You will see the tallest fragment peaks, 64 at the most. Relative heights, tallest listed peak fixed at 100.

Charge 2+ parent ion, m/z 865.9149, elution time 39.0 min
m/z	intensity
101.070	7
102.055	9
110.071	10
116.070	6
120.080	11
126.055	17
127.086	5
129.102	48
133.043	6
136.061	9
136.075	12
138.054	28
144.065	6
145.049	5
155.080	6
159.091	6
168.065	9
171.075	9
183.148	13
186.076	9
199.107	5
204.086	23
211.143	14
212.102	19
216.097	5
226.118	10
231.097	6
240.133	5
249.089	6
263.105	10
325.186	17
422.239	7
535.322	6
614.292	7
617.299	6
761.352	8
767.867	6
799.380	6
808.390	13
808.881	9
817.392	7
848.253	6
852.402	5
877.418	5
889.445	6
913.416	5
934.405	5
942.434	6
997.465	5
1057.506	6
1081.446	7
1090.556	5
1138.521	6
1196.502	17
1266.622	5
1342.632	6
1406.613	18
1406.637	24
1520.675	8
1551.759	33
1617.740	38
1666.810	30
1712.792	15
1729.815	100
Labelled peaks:
y1	116.070
y2	263.105
y11	1196.502
y13	1406.637
y14	1520.675
y15	1617.740
b2	211.143
b3	325.186
b4	422.239
b5	535.322
b11	1138.521
b12	1266.622
b15(2+)	808.390
y2-64	199.107
b15-64	1551.759
b15-18(2+)	799.380
a2	183.148
imm(E)	102.055
Leading candidate: IPNPIGSENSEKTTM[Oxidation]P
Confidence: near certain, 99%
Modifications: oxidation on M15
Chemical formula: C72H119N19O28S
Theoretical neutral mass: 1729.8193 Da
Precursor mass error: -2.3 ppm
Intensity explained: 30%
Bond coverage: 9 of 15
From protein: Alpha-S1-casein (CSN1S1, P02662)
Position in protein: 197-212
Taxon: Bos taurus
Precursor neutral mass: 1729.815 Da
Order not shown by the fragments: G6-E11

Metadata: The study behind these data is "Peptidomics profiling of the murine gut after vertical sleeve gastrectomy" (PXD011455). organism=Mus musculus. Conditions of this sample: extract: 80% acetonitrile supernatant, HLB solid phase extraction, reduced and alkylated peptides. Was there a digestion step? No, the peptides were measured without protease treatment. The instrument was Q Exactive.